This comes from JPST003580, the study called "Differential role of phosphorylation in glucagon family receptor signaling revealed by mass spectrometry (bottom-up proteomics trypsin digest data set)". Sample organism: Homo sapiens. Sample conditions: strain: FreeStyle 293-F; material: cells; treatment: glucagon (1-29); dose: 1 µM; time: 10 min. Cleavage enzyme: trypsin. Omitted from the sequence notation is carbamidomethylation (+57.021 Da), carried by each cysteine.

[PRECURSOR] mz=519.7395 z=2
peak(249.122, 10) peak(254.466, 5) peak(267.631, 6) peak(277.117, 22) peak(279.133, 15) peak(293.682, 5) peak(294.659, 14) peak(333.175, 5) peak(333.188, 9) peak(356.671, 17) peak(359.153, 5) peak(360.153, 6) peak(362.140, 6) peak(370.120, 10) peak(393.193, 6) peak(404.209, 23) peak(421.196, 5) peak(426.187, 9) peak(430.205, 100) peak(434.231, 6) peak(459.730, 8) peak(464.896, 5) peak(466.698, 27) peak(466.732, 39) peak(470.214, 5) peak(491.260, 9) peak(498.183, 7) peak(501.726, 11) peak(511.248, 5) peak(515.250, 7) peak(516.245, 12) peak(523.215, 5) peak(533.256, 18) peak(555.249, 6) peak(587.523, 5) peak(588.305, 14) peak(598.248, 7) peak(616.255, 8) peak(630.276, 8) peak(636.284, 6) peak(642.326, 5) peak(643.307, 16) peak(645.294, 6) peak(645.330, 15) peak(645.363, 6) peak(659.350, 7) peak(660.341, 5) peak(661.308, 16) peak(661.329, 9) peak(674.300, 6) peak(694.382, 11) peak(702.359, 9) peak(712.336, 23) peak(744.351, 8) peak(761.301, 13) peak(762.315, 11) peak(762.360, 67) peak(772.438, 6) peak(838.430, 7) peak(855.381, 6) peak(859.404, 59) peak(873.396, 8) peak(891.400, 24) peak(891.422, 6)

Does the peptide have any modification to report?
None to report.

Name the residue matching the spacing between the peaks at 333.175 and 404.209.
Spacing 71.034 -> alanine (A), residue mass 71.037.

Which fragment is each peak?
333.175: y3
404.209: y4
533.256: y5
661.308: y6
762.360: y7
891.400: y8
277.117: b2
515.250: y5-H2O
643.307: y6-H2O
744.351: y7-H2O
873.396: y8-H2O
360.153: b3-H2O
249.122: a2
359.153: ETQ internal

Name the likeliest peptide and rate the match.
* FETQEAADK, probability 99%

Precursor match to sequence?
The deviation from the calculated m/z of 519.7406 is -2.0 ppm.

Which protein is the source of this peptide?
Polyadenylate-binding protein 4 (PABPC4, Q13310), residues 145 to 153.